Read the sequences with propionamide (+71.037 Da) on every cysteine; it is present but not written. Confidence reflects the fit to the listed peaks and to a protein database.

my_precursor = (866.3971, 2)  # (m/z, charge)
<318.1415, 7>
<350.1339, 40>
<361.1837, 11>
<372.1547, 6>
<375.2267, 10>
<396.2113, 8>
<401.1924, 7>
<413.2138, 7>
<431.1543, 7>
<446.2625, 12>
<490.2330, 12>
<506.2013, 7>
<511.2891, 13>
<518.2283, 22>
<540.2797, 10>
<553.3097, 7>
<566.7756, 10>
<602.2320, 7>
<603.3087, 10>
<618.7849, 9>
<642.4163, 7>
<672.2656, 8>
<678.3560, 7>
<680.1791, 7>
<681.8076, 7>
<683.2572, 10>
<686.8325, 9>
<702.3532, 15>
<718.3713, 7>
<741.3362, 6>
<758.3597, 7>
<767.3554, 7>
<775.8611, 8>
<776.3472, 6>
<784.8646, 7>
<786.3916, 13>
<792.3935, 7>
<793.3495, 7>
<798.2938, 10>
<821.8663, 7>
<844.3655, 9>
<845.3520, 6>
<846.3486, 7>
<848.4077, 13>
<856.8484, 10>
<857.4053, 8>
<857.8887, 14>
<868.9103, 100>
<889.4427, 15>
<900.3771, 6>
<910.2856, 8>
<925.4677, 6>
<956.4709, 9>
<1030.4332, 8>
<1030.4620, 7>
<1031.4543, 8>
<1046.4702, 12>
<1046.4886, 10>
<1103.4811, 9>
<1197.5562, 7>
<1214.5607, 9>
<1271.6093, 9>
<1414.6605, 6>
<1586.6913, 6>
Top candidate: YPGAELAWCQEEHK
Conf.: high, 99%
Mods: only the fixed ones
Molecular formula: C77H110N20O24S
Protein: 2-oxoglutarate dehydrogenase-like, mitochondrial (OGDHL, Q9ULD0)
Peak identities: y3 = 413.2138, y6 = 844.3655, y7 = 1030.4332, y9 = 1214.5607, y11 = 1414.6605, y13^2 = 784.8646, b3 = 318.1415, b5 = 518.2283, b7 = 702.3532, b13^2 = 793.3495, y9-NH3 = 1197.5562, y13-H2O^2 = 775.8611, y13-NH3^2 = 776.3472, a5 = 490.2330, precursor-NH3^2 = 857.8887

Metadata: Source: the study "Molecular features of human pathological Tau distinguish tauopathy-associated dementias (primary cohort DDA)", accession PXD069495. Source species: Homo sapiens. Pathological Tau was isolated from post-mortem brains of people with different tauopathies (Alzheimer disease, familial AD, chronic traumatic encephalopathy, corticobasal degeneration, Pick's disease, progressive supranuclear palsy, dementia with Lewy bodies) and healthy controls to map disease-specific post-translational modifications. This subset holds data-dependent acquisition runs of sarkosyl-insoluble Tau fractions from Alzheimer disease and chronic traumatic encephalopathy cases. Sample conditions: material: cerebral cortex; clinical group: chronic traumatic encephalopathy; extract: sarkosyl-insoluble fraction. The enzyme used for digestion was trypsin. The instrument was timsTOF Pro.